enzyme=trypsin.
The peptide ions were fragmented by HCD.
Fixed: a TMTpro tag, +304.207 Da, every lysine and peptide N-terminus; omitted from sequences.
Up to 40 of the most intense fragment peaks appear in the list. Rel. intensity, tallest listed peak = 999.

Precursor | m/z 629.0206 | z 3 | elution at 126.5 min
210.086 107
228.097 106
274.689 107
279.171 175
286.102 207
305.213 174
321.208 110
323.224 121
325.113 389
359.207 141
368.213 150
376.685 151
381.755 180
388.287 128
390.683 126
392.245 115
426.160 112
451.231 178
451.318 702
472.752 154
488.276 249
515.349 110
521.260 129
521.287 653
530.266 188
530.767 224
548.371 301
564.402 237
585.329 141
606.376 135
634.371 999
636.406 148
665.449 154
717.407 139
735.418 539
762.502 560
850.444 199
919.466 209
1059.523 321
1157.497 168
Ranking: {"NS(ph)PPPFVPTLK": "98%"}
Elemental formula: C73[13C]14H140N15[15N]4O24P | Monoisotopic mass: 1884.0407 Da | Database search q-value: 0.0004 | Precursor neutral mass: 1884.040 Da | Residues whose order the peaks leave open: N1-V7
Assignments:
451.318  y1
762.502  y4
488.276  b2-H3PO4
564.402  y2
381.755  y4++
305.213  cleaved tag
665.449  y3
585.329  b3-H3PO4